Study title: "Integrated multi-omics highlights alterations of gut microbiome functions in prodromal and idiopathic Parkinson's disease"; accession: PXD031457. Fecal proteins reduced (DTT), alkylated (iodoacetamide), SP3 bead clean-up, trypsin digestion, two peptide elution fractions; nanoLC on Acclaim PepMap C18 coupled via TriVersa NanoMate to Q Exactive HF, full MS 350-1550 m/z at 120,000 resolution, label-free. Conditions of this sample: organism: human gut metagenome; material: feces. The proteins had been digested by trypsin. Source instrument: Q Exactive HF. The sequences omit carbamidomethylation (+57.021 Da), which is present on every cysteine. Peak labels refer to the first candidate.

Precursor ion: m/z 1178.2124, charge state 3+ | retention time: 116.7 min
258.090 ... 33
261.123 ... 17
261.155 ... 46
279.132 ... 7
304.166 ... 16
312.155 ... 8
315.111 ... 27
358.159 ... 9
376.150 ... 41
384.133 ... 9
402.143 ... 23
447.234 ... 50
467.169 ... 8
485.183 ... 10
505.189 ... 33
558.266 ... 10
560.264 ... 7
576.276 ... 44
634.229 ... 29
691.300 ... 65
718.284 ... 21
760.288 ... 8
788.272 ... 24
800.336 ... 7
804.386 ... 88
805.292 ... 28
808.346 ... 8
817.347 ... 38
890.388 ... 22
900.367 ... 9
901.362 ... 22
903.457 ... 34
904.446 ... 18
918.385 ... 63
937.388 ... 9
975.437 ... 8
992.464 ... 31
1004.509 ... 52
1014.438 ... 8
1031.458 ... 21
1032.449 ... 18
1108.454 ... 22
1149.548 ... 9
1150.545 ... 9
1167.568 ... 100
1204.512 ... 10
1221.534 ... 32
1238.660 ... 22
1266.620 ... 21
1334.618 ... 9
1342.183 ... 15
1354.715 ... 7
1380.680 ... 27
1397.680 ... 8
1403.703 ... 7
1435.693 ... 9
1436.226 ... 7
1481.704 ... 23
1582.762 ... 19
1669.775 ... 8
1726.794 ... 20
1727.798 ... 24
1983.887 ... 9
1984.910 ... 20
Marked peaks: 261.16 is y2; 447.23 is y3; 576.28 is y4; 691.30 is y5; 804.39 is y6; 903.46 is y7; 1004.51 is y8; 1167.57 is y9; 1266.62 is y10; 1380.68 is y11; 1481.70 is y12; 1582.76 is y13; 1669.78 is y14; 1726.79 is y15; 1983.89 is y17; 992.46 is y17++; 304.17 is b3; 808.35 is b7; 937.39 is b8; 1108.45 is b10; 1221.53 is b11; 1334.62 is b12; 1435.69 is b13; 558.27 is y4-H2O; 1149.55 is y9-H2O; 1150.55 is y9-NH3; 1204.51 is b11-NH3; 258.09 is internal-PC; 261.12 is internal-PY; 315.11 is internal-PCG; 358.16 is internal-IDE; 376.15 is internal-PYD; 402.14 is internal-PCGS; 505.19 is internal-PYDE; 634.23 is internal-PYDEE; 1727.80 is y15 isotope
Likeliest peptide: FGVPYDEEGNIITNPCGSTTNVYTVIDEWNK 0.99
Modified residues: only the fixed ones
Molecular formula: C156H230N38O54S
Monoisotopic mass: 3531.6140 Da
Mass error: +0.4 ppm
Matched intensity: 69%
Neutral mass: 3531.615 Da
Residues the ladder does not order: F1-V3, P4-E7, G9-N10, P15-C16, N30-K31